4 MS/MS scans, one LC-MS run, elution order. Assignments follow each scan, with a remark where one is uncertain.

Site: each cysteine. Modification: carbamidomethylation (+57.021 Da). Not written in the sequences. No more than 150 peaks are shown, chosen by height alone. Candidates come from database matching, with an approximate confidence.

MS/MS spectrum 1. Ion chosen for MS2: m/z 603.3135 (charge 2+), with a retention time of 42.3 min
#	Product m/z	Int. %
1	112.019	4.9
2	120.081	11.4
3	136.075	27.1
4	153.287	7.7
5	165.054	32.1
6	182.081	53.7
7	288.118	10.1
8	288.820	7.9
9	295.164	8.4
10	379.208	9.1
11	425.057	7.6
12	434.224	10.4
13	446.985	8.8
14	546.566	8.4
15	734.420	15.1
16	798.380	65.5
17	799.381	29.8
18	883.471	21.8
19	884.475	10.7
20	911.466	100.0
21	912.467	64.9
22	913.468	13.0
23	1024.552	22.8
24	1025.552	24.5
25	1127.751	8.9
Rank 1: FGLDHLDLIY (75%)
Peaks accounted for: 182.081 -> y1; 295.164 -> y2; 798.380 -> b7; 911.466 -> b8; 1024.552 -> b9; 883.471 -> a8; 120.081 -> F immonium; 136.075 -> Y immonium; 799.381 -> b7 13C; 884.475 -> a8 13C; 912.467 -> b8 13C; 913.468 -> b8 13C2; 1025.552 -> b9 13C

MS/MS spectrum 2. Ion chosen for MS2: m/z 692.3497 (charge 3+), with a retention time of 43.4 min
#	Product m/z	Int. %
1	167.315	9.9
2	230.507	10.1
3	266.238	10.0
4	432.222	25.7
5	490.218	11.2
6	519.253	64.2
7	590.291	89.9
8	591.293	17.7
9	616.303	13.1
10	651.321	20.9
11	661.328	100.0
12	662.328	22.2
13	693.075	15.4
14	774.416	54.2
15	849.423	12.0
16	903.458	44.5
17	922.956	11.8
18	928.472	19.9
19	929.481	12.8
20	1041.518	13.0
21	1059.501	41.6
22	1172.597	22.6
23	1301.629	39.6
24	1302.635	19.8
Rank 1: Q[+0.9840]KDALEIEMLELAASAADR (65%)
Peaks accounted for: 432.222 -> y4; 519.253 -> y5; 590.291 -> y6; 661.328 -> y7; 774.416 -> y8; 903.458 -> y9; 928.472 -> b8; 1059.501 -> b9; 1172.597 -> b10; 1301.629 -> b11; 651.321 -> b11²⁺; 849.423 -> b16-NH3²⁺; 591.293 -> y6 13C; 662.328 -> y7 13C; 929.481 -> b8 13C; 1302.635 -> b11 13C

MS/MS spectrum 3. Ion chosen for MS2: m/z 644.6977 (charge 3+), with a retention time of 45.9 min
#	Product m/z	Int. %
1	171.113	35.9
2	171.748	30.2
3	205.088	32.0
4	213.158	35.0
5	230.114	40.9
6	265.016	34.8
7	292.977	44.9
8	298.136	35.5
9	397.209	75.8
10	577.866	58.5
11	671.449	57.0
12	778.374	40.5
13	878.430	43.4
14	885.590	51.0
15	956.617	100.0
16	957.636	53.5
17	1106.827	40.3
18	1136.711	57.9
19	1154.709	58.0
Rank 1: TQTYAVNPTATLQLLLGK (90%)
Peaks accounted for: 671.449 -> y6; 885.590 -> y8; 956.617 -> y9; 1154.709 -> y11; 577.866 -> y11²⁺; 230.114 -> b2; 778.374 -> b7; 1136.711 -> y11-H2O; 171.113 -> internal AV

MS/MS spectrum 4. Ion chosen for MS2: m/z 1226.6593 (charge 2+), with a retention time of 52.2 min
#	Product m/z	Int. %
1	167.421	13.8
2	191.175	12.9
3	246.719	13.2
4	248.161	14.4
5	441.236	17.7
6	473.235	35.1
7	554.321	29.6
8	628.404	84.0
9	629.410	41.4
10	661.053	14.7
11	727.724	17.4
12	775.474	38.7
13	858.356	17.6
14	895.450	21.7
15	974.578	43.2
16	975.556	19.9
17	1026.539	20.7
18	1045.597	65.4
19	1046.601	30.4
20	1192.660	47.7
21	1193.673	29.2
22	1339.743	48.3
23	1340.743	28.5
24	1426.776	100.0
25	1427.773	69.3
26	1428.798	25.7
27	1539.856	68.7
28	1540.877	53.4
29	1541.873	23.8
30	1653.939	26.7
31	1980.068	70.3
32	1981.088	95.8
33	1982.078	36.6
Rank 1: VSSAQPTELLSFFAAQFPIAVTK (90%)
Peaks accounted for: 248.161 -> y2; 628.404 -> y6; 775.474 -> y7; 974.578 -> y9; 1045.597 -> y10; 1192.660 -> y11; 1339.743 -> y12; 1426.776 -> y13; 1539.856 -> y14; 1980.068 -> y18; 473.235 -> b5; 1026.539 -> b10; 895.450 -> b9-H2O; 441.236 -> internal PTEL; 554.321 -> internal PTELL; 629.410 -> y6 13C; 1046.601 -> y10 13C; 1193.673 -> y11 13C; 1340.743 -> y12 13C; 1427.773 -> y13 13C; 1981.088 -> y18 13C; 1982.078 -> y18 13C2

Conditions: The analysed material came from Ferrimicrobium acidiphilum DSM 19497. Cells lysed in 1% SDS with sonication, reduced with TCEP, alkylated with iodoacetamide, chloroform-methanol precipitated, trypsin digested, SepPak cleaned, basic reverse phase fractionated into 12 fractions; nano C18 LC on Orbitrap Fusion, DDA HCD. Recorded for this sample: strain: DSM 19497; material: cells. The digesting enzyme was trypsin. MS instrument: Orbitrap Fusion | fragmentation: HCD.